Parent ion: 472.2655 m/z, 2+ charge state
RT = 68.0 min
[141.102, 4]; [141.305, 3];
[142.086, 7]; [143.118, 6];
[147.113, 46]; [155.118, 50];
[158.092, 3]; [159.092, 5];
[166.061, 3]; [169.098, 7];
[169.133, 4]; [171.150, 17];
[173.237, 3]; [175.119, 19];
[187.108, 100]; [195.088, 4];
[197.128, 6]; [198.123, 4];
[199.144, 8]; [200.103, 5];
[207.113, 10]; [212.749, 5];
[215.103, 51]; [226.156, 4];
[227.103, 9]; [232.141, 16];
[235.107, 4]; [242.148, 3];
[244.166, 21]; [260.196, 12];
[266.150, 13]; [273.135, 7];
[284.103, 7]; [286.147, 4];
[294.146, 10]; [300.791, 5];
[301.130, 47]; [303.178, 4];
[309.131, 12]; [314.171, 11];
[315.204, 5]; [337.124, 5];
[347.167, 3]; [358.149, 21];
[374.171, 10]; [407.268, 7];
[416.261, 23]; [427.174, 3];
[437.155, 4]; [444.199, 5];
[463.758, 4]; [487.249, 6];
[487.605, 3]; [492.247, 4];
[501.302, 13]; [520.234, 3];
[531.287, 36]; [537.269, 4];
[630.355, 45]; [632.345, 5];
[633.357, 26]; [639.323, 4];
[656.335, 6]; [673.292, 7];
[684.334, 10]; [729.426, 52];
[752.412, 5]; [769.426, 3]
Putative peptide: DVVVDIQR (0.99)
PTMs: none | Elemental formula: C40H70N12O14 | Monoisotopic mass: 942.5134 Da | Error: +3.2 ppm | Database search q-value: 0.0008 | Protein: Nuclear migration protein nudC (Nudc, Q63525) | Organism: Rattus norvegicus
Peak assignments: 158.092: y1-NH3+; 171.150: int(VV-CO); 175.119: y1+; 187.108: a2+; 199.144: int(VV); 215.103: b2+; 242.148: int(IQ); 266.150: y4++; 286.147: y2-NH3+; 303.178: y2+; 314.171: b3+; 416.261: y3+; 463.758: parent-NH3++; 531.287: y4+; 630.355: y5+; 729.426: y6+

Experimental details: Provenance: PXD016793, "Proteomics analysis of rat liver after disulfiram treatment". Derived from Rattus norvegicus. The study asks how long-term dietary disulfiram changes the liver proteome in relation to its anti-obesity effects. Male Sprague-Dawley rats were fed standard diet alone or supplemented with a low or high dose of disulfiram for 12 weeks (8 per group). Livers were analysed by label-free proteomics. Sample conditions: strain: Sprague-Dawley; material: liver; treatment: none (standard diet alone); dose: 0 mg/kg body weight; medium: standard diet; time: 12 weeks. Proteolysis: trypsin. Note that the data were acquired on Q Exactive with HCD fragmentation.